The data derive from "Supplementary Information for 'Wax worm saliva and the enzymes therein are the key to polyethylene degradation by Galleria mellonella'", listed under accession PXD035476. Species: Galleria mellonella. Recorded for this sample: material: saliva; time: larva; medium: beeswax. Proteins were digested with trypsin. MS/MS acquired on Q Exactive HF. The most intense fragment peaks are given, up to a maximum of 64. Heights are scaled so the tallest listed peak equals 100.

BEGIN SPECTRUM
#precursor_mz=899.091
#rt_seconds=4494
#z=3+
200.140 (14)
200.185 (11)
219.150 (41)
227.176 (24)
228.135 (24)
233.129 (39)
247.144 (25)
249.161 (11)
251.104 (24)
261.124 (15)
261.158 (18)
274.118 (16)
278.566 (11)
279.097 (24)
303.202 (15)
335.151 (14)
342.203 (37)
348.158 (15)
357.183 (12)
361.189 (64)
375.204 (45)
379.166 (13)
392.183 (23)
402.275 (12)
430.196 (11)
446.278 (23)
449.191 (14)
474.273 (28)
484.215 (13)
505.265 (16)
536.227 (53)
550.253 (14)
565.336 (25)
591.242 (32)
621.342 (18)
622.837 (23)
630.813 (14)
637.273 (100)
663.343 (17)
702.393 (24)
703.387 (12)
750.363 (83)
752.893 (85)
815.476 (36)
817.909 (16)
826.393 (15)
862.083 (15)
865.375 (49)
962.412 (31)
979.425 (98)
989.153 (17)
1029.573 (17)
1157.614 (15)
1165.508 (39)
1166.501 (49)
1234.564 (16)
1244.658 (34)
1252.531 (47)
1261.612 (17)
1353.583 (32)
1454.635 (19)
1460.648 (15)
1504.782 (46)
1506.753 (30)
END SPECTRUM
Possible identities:
1. FVNLFISGYEATTSWNDLTSNC[Carbamidomethyl]R | 0.99
Calculated monoisotopic mass: 2694.2384 Da | Bond coverage: 15 of 22 | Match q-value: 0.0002 | Residues the ladder does not order: F1-V2, I6-A11, C22-R23
Peak identities: 335.15: y2, 449.19: y3, 536.23: y4, 637.27: y5, 750.36: y6, 865.38: y7, 979.43: y8, 1165.51: y9, 1252.53: y10, 1353.58: y11, 1454.64: y12, 247.14: b2, 361.19: b3, 474.27: b4, 621.34: b5, 962.41: y8-NH3, 219.15: a2, 446.28: a4, 200.14: int(NL-CO), 228.14: int(NL), 261.16: int(LF), 274.12: int(SW), 375.20: int(NLF)